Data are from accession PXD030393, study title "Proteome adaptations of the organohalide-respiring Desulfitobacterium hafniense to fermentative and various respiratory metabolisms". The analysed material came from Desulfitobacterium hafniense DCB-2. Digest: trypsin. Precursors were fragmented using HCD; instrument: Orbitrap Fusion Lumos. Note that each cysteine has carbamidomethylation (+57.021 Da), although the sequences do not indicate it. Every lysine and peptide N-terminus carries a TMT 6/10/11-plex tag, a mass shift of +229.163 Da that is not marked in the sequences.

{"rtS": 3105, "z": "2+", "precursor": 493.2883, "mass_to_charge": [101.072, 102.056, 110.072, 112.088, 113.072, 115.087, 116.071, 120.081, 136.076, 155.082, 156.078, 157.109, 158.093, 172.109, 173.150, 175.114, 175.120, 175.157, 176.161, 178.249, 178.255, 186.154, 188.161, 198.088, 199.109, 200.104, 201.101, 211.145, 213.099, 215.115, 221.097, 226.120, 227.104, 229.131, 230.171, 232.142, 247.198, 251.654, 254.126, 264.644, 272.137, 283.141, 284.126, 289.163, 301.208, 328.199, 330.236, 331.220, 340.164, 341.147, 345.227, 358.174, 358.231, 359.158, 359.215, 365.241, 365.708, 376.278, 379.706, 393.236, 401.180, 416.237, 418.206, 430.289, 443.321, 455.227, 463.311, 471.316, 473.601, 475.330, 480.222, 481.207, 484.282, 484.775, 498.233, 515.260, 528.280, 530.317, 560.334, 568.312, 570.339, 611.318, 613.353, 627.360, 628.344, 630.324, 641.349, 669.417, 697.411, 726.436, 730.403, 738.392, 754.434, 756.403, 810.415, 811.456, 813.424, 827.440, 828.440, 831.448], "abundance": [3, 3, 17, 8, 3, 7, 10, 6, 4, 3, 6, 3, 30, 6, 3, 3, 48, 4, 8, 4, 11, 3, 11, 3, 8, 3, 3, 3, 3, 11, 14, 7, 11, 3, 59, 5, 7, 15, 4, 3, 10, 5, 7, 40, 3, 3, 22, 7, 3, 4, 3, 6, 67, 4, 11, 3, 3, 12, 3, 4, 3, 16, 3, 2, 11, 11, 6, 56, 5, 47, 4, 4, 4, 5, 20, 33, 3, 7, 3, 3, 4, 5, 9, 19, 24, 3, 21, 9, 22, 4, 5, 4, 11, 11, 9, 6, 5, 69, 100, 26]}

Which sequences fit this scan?
QLPQ[+0.9840]GGR 0.99

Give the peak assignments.
y1 +R 175.120; y2 +G 232.142; y3 +G 289.163; y4 +Q[+0.9840] 418.206; y5 +P 515.260; y6 +L 628.344; b1 +Q 358.231; b2 +L 471.316; b4 +PQ[+0.9840] 697.411; b5 +G 754.434; b6 +G 811.456; y1-18 157.109; y1-17 158.093; y2-17 215.115; y3-17 272.137; y4-17 401.180; y5-17 498.233; y6-17 611.318; a1 330.236; a2 443.321; a4 669.417; a5 726.436; precursor-18^2 484.282; precursor-17^2 484.775; int PQ[+0.9840]G 284.126; int PQ[+0.9840]GG 341.147; immonium Q 101.072; immonium R-17 112.088; intact tag 230.171

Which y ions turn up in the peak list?
y1, y2, y3, y4, y5 and y6.